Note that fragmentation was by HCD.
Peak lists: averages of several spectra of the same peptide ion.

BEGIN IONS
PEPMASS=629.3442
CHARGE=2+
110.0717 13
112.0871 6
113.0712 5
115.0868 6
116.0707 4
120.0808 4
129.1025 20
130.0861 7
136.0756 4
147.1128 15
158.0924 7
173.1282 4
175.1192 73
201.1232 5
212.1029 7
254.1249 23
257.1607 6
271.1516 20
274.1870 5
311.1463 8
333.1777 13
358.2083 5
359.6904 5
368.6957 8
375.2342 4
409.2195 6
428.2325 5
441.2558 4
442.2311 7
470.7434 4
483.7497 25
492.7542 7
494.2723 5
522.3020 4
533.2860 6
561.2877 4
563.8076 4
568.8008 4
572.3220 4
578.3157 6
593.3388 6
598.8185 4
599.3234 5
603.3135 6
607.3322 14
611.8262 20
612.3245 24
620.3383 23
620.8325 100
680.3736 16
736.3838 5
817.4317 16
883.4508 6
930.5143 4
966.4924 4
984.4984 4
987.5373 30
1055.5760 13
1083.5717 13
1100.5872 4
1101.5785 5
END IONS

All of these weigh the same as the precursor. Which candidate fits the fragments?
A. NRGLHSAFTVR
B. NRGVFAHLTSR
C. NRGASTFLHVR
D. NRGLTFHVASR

(A)
b and y ions matched in the spectrum: 23 for A, 7 for B, 10 for C and 11 for D.

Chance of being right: 0.99
Explained peaks: 110.0717 is immonium H, 112.0871 is immonium R-NH3, 120.0808 is immonium F, 158.0924 is y1-NH3+, 173.1282 is internal TV-CO, 175.1192 is y1+, 201.1232 is internal TV, 254.1249 is b2-NH3+, 257.1607 is y2-NH3+, 271.1516 is b2+, 274.1870 is y2+, 311.1463 is b3-NH3+, 333.1777 is b6++, 358.2083 is y3-NH3+, 359.6904 is b7-H2O++, 368.6957 is b7++, 375.2342 is y3+, 409.2195 is y7++, 441.2558 is b4+, 442.2311 is b8++, 483.7497 is b9-H2O++, 492.7542 is b9++, 494.2723 is y9++, 522.3020 is y4+, 533.2860 is b10-H2O++, 561.2877 is b5-NH3+, 563.8076 is y10-NH3++, 572.3220 is y10++, 578.3157 is b5+, 593.3388 is y5+, 620.3383 is precursor-H2O++, 620.8325 is precursor-NH3++, 680.3736 is y6+, 736.3838 is b7+, 817.4317 is y7+, 883.4508 is b8+, 930.5143 is y8+, 966.4924 is b9-H2O+, 984.4984 is b9+, 987.5373 is y9+, 1055.5760 is a10+, 1083.5717 is b10+